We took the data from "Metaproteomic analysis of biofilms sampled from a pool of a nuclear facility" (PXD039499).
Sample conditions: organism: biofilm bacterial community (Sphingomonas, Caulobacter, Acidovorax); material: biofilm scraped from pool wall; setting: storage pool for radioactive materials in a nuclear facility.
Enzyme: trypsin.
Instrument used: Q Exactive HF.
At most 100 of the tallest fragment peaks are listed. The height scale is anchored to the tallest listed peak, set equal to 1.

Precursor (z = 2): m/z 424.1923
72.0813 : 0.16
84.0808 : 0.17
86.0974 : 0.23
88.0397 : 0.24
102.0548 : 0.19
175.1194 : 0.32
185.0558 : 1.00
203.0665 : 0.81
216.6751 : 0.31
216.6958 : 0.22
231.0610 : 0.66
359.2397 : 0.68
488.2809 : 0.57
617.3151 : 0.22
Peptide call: DDEEALR (0.98)
Modified residues: none | Elemental formula: C33H54N10O16 | Calculated mass: 846.3719 Da | Mass error: -2.2 ppm | Matched intensity: 68% | Neutral mass: 846.370 Da
Peak assignments:
86.0974,immonium L/I
88.0397,a1
102.0548,immonium E
175.1194,y1
203.0665,a2
231.0610,b2
359.2397,y3
488.2809,y4
617.3151,y5